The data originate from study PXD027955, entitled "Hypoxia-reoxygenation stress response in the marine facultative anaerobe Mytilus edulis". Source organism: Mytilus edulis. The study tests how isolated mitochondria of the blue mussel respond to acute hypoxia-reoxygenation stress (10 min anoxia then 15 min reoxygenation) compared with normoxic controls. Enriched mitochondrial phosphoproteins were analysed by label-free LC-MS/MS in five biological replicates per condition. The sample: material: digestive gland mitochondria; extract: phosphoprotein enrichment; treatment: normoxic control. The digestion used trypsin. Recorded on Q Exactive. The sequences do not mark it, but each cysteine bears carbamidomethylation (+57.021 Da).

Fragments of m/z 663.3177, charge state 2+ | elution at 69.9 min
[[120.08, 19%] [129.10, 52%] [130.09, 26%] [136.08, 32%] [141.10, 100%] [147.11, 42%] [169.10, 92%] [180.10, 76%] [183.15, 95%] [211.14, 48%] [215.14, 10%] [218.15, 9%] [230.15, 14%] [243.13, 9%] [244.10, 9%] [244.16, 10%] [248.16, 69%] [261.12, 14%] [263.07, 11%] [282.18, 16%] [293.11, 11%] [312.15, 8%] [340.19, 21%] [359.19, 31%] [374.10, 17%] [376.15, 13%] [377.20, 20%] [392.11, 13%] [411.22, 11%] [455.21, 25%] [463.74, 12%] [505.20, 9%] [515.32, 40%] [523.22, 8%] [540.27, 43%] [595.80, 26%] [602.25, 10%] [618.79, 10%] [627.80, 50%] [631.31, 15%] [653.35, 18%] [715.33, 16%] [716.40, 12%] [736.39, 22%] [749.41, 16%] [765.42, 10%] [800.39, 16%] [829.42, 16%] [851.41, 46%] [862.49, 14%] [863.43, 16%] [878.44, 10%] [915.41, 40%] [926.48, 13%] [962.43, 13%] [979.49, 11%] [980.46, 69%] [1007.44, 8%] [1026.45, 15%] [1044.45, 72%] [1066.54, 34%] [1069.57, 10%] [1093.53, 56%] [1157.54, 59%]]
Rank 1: APLEDM[Oxidation]LYETK
Reliability: near certain, 99%
Modifications: oxidation on M6
Molecular formula: C58H92N12O21S
Error: -0.9 ppm
Bond coverage: 10 of 10
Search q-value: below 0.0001
Measured neutral mass: 1324.621 Da
Labelled peaks: 141.10 a2, 183.15 int PL-CO, 169.10 b2, 1044.45 y8, 980.46 y8-CH4SO, 248.16 y2, 1157.54 y9, 1093.53 y9-CH4SO, 129.10 y1-H2O, 627.80 y10²⁺, 211.14 int PL, 851.41 y7-CH4SO, 540.27 y4, 147.11 y1, 915.41 y7, 136.08 Imm-Y, 359.19 y3-H2O, 130.09 y1-NH3, 595.80 y10-CH4SO²⁺, 455.21 int PLED, 340.19 int PLE, 377.20 y3, 653.35 y5, 374.10 int EDM[Oxidation]-H2O, 715.33 int PLEDM[Oxidation]L, 282.18 b3, 800.39 y6, 1026.45 y8-H2O, 230.15 y2-H2O, 261.12 int M[Oxidation]L, 376.15 int DM[Oxidation]L, 392.11 int EDM[Oxidation], 293.11 int YE, 411.22 b4, 263.07 int DM[Oxidation], 602.25 int PLEDM[Oxidation], 215.14 int LE-CO, 618.79 y10-H2O²⁺, 505.20 int LEDM[Oxidation], 243.13 int LE